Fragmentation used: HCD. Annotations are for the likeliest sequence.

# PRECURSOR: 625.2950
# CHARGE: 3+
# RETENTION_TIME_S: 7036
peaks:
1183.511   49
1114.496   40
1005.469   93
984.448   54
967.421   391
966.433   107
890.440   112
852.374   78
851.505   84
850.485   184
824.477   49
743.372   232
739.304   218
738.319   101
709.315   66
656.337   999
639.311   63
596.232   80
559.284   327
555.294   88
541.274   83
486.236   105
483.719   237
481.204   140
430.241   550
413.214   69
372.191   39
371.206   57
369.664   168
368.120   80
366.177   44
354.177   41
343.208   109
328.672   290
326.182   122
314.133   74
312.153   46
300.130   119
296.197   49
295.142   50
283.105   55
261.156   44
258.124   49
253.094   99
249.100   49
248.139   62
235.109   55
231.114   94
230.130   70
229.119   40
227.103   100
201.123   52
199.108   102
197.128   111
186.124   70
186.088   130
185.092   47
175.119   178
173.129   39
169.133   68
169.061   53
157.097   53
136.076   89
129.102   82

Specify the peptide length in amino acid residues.
The peptide has 16 residues.

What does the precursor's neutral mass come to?
1872.863 Da, i.e. (m/z − 1.00728) × 3.

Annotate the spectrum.
175.12 -> y1 +R, 343.21 -> y3 +PA, 430.24 -> y4 +S, 559.28 -> y5 +E, 656.34 -> y6 +P, 328.67 -> y6^2, 743.37 -> y7 +S, 372.19 -> y7^2, 890.44 -> y8 +F, 1005.47 -> y9 +D, 984.45 -> b8, 326.18 -> y3-NH3, 413.21 -> y4-NH3, 541.27 -> y5-H2O, 639.31 -> y6-NH3, 258.12 -> b2-H2O, 371.21 -> b3-H2O, 486.24 -> b4-H2O, 312.15 -> b5-H2O^2, 738.32 -> b6-H2O, 739.30 -> b6-NH3, 369.66 -> b6-H2O^2, 966.43 -> b8-H2O, 967.42 -> b8-NH3, 483.72 -> b8-H2O^2, 1114.50 -> b9-NH3, 248.14 -> a2, 157.10 -> int SP-CO, 185.09 -> int SP, 199.11 -> int PE-CO, 201.12 -> int ID-CO, 227.10 -> int PE, 229.12 -> int ID, 235.11 -> int FS, 253.09 -> int DH, 314.13 -> int SPE, 366.18 -> int IDH, 368.12 -> int DHD, 481.20 -> int IDHD

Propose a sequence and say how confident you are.
* QFIDHDLDFSPESPAR [firm, 99%]